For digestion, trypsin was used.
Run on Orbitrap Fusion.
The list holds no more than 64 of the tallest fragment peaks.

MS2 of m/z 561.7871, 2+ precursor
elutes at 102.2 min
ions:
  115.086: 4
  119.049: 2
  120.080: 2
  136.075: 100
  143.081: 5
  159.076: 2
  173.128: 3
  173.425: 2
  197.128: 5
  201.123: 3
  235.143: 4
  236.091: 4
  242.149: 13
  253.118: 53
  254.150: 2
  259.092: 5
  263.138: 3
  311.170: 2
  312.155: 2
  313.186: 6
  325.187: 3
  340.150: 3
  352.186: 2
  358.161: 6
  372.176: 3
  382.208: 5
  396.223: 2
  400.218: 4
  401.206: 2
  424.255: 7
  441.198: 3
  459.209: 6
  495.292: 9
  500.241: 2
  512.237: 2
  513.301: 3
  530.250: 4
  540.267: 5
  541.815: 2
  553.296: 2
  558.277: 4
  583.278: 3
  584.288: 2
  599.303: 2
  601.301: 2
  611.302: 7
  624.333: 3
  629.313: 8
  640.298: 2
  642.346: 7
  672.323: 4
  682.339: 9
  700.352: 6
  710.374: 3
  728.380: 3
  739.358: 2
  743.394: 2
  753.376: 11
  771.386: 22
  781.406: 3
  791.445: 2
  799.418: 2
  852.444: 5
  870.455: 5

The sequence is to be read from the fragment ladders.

The precursor at m/z 561.7871 with charge 2+ has a neutral mass of 1121.560 Da.

The b-ion series, read from the N-terminus, with a start of 1.007 (one proton):
b2 143.081: +142.074 = maybe A + A
b3 242.149: +99.068 = V
b4 313.186: +71.037 = A
b5 400.218: +87.032 = S
b6 513.301: +113.083 = L/I
b7 642.346: +129.045 = E
b8 771.386: +129.040 = E
b9 870.455: +99.069 = V
Difference between MH+ less water and the last b ion: 234.10 = perhaps A + Y, or F + S, or H + P (order unknown)

The steps fix {142.074}VASLEEV{234.10}, where a mass stands for residues that they leave open. L stands for leucine or isoleucine, which have the same mass.

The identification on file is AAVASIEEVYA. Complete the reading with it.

AA weighs 142.074, for the gap of 142.074.
YA weighs 234.100, for the gap of 234.10.
Peptide mass: 1121.560 Da (calculated).

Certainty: very high
Explained peaks: a2 (115.086); imm. Y (136.075); b2 (143.081); internal-AS (159.076); internal-SI-28 (173.128); internal-SI (201.123); internal-VY-28 (235.143); b3 (242.149); y2 (253.118); internal-EE (259.092); internal-VY (263.138); b4 (313.186); internal-EEV-18 (340.150); y3 (352.186); internal-EEV (358.161); internal-IEE (372.176); b5-18 (382.208); b5 (400.218); internal-SIEE (459.209); b6-18 (495.292); b6 (513.301); b7-18 (624.333); b7 (642.346); a8 (743.394); b8-18 (753.376); b8 (771.386); b9-18 (852.444); b9 (870.455)